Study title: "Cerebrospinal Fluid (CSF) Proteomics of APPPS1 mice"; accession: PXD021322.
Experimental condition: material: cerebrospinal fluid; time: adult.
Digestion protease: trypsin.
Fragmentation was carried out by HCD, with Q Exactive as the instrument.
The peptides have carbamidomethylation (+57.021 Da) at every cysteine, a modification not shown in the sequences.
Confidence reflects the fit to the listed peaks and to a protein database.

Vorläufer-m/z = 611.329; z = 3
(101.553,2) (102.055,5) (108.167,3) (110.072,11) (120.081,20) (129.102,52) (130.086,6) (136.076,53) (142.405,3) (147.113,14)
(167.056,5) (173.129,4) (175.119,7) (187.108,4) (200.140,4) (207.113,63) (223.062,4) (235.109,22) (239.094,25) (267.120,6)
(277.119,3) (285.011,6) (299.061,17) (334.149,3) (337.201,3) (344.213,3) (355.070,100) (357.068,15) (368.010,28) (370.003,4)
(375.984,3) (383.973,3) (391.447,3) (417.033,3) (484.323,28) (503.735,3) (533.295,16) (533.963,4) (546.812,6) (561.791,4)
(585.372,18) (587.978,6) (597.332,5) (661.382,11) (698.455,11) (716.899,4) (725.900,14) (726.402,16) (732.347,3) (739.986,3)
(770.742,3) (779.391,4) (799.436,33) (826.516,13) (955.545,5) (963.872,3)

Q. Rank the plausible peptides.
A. AYFEKTHEQLTPLVR (near certain)

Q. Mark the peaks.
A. 102.055: immonium E, 110.072: immonium H, 120.081: immonium F, 136.076: immonium Y, 175.119: y1, 207.113: a2, 235.109: b2, 277.119: int FE, 484.323: y4, 503.735: b8^2, 533.295: y13^3, 546.812: y9^2, 585.372: y5, 597.332: y10^2, 661.382: y11^2, 698.455: y6, 716.899: y12-H2O^2, 725.900: y12^2, 726.402: y12^2+i, 799.436: y13^2, 826.516: y7, 955.545: y8